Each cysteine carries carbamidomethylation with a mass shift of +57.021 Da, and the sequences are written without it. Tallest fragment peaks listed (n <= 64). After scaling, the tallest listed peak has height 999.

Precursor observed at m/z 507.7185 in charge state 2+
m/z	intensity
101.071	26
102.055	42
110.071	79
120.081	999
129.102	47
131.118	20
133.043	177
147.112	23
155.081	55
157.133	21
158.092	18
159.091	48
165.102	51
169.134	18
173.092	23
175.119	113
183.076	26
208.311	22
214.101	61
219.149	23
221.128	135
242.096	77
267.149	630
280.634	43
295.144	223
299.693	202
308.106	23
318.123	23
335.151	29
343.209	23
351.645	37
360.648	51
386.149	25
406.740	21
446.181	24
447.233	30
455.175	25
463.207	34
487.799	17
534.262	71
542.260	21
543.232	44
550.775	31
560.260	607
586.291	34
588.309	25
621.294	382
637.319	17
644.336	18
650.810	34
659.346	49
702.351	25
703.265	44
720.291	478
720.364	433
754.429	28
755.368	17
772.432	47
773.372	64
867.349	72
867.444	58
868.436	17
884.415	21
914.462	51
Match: FFCPQCR
Confidence: 0.99
Mods: only the fixed ones
Precursor error: +1.3 ppm
Explained intensity: 58%
From protein: Iron-sulfur cluster co-chaperone protein HscB (HSCB, Q8IWL3)
Location: 56-62
Species: Homo sapiens
Precursor neutral mass: 1013.422 Da
Residues the ladder does not order: none
Ion assignments:
101.071	26	immonium Q
102.055	42	?
110.071	79	?
120.081	999	immonium F
129.102	47	?
131.118	20	?
133.043	177	immonium C(cam)
147.112	23	?
155.081	55	?
157.133	21	?
158.092	18	y1-17
159.091	48	?
165.102	51	?
169.134	18	?
173.092	23	?
175.119	113	y1
183.076	26	?
208.311	22	?
214.101	61	?
219.149	23	?
221.128	135	?
242.096	77	?
267.149	630	a2
280.634	43	y4(2+)
295.144	223	b2
299.693	202	?
308.106	23	internal FC
318.123	23	y2-17
335.151	29	y2
343.209	23	?
351.645	37	?
360.648	51	y5(2+)
386.149	25	internal CPQ
406.740	21	?
446.181	24	y3-17
447.233	30	?
455.175	25	b3
463.207	34	y3
487.799	17	?
534.262	71	?
542.260	21	?
543.232	44	y4-17
550.775	31	?
560.260	607	y4
586.291	34	?
588.309	25	?
621.294	382	?
637.319	17	?
644.336	18	?
650.810	34	?
659.346	49	?
702.351	25	?
703.265	44	y5-17
720.291	478	y5
720.364	433	?
754.429	28	?
755.368	17	?
772.432	47	?
773.372	64	?
867.349	72	?
867.444	58	?
868.436	17	?
884.415	21	?
914.462	51	?
Further peaks fit a co-eluting peptide: FFVSSSQGR [z=2] - 447.233 y4, 534.262 y5, 621.294 y6, 720.364 y7

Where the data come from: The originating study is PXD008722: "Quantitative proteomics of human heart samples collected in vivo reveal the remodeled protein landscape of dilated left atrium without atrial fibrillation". The analysed material came from Homo sapiens. Experimental condition: material: right atrium biopsy; clinical group: mitral valve regurgitation; fraction: 5. The proteins underwent trypsin digestion. Measured on Q Exactive (HCD).